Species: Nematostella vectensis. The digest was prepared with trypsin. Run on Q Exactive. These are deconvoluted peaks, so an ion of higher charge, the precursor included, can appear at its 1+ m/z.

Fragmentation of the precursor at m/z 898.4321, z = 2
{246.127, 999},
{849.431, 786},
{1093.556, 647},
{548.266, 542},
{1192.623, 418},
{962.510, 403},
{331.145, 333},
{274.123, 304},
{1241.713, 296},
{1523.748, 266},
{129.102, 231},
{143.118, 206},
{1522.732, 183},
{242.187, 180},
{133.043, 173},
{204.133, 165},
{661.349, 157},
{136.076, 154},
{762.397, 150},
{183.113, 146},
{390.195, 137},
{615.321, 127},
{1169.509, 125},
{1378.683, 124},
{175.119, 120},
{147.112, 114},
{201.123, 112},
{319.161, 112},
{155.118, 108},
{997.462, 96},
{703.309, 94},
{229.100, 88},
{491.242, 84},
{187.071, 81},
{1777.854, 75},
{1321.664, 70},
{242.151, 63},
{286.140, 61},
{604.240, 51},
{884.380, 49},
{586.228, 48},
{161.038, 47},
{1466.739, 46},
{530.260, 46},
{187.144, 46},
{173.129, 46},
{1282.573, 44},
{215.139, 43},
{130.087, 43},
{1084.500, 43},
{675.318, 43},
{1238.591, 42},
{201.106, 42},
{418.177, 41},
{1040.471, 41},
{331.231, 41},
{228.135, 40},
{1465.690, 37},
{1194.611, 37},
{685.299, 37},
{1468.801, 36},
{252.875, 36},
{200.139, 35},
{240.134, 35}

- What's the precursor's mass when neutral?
  With 1.00728 as the proton mass, (m/z − 1.00728) × 2 = 1794.850 Da.

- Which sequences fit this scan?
  C(cam)LGSGEVMISTLGTADGK (0.99)

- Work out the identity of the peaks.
  246.127 a(2)
849.431 y(9)
1093.556 y(11)
548.266 y(6)
1192.623 y(12)
962.510 y(10)
331.145 b(3)
274.123 b(2)
1523.748 y(16) 13C
129.102 y(1)-H2O
1522.732 y(16)
133.043 a(1)
204.133 y(2)
661.349 y(7)
762.397 y(8)
183.113 internal-IS-H2O
390.195 y(4)
1378.683 y(14)
147.112 y(1)
201.123 internal-IS
319.161 y(3)
703.309 b(7)
491.242 y(5)
187.071 internal-GE
1321.664 y(13)
286.140 internal-GEV
604.240 b(6)
586.228 b(6)-H2O
530.260 y(6)-H2O
187.144 internal-TL-CO
173.129 internal-IS-CO
215.139 internal-TL
130.087 y(1)-NH3
418.177 b(4)
685.299 b(7)-H2O

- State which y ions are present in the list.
  y1, y2, y3, y4, y5, y6, y7, y8, y9, y10, y11, y12, y13, y14 and y16.